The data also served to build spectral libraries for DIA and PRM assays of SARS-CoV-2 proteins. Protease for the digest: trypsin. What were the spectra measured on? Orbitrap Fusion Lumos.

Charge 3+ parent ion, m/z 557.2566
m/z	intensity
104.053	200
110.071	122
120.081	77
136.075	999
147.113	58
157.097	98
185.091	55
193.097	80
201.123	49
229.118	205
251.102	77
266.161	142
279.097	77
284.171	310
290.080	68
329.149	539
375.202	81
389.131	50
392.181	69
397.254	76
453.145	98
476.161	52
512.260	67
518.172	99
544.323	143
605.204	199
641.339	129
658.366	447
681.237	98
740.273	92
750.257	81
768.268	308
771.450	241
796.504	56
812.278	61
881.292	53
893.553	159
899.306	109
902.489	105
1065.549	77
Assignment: SPMC(+57.02)EYMINFIHK - 0.98
Molecular formula: C74H112N18O20S3; Precursor mass error: +1.0 ppm; Bonds covered: 10 of 12; Precursor neutral mass: 1668.748 Da
What each peak is:
| m/z | ion |
|---|---|
| 104.053 | Imm-M |
| 110.071 | Imm-H |
| 120.081 | Imm-F |
| 136.075 | Imm-Y |
| 147.113 | y1 |
| 157.097 | a2 |
| 185.091 | b2 |
| 266.161 | y2-H2O |
| 284.171 | y2 |
| 290.080 | C(+57.02)E internal |
| 375.202 | INF internal |
| 389.131 | PMC(+57.02) internal |
| 397.254 | y3 |
| 453.145 | C(+57.02)EY internal |
| 476.161 | b4 |
| 512.260 | NFIH internal |
| 518.172 | PMC(+57.02)E internal |
| 544.323 | y4 |
| 605.204 | b5 |
| 641.339 | y5-NH3 |
| 658.366 | y5 |
| 681.237 | PMC(+57.02)EY internal |
| 740.273 | a6 |
| 750.257 | b6-H2O |
| 768.268 | b6 |
| 771.450 | y6 |
| 812.278 | PMC(+57.02)EYM internal |
| 881.292 | b7-H2O |
| 899.306 | b7 |
| 902.489 | y7 |
| 1065.549 | y8 |